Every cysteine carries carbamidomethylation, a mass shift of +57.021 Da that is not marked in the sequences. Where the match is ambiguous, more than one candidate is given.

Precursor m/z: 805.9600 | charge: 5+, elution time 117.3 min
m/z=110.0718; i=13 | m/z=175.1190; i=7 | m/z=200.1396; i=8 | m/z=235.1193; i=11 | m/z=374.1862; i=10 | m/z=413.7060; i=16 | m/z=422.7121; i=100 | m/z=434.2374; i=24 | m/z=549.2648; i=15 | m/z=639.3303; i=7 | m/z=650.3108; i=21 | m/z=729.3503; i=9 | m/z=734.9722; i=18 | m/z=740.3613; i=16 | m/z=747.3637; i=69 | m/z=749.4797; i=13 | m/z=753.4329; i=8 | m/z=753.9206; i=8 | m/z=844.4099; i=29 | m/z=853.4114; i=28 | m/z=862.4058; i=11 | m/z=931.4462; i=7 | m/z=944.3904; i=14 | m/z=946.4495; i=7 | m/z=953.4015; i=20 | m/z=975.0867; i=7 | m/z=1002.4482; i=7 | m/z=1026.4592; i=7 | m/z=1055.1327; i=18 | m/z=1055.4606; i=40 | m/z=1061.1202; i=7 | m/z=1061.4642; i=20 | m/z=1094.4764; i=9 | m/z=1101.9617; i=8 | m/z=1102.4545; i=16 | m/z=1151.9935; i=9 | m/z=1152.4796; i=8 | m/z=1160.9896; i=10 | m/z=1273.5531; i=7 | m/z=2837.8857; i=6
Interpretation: EEMGHLMQAEDTSHHTAPMSVPEPHAATASPPTDGTTR via the M+1 peak [75%] or EEMGHLMQ[Deamidated]AEDTSHHTAPMSVPEPHAATASPPTDGTTR [10%]
The extra dalton could be deamidation or an isotope peak.
Source protein: Microtubule-associated protein 1A (MAP1A, P78559) | Location: 1235-1272
Fragment ions for the leading candidate:
immonium H: 110.0718
y1: 175.1190
internal-PH: 235.1193
y7 2+: 374.1862
y8-H2O 2+: 413.7060
y8 2+: 422.7121
y4: 434.2374
y5: 549.2648
y6: 650.3108
y7-H2O: 729.3503
y15 2+: 740.3613
y7: 747.3637
y8: 844.4099
y17 2+: 853.4114
y9: 931.4462
b17-H2O 2+: 944.3904
y19 2+: 946.4495
b17 2+: 953.4015
b30 3+: 1061.1202
b20-H2O 2+: 1101.9617
b20-NH3 2+: 1102.4545
b21-NH3 2+: 1151.9935
b23 2+: 1273.5531

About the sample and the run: Taxon: Homo sapiens. Conditions of this sample: material: cells; extract: HLA class I bound peptides (immunoprecipitation); fraction: SCX fraction 2. Peptide fragmentation: HCD.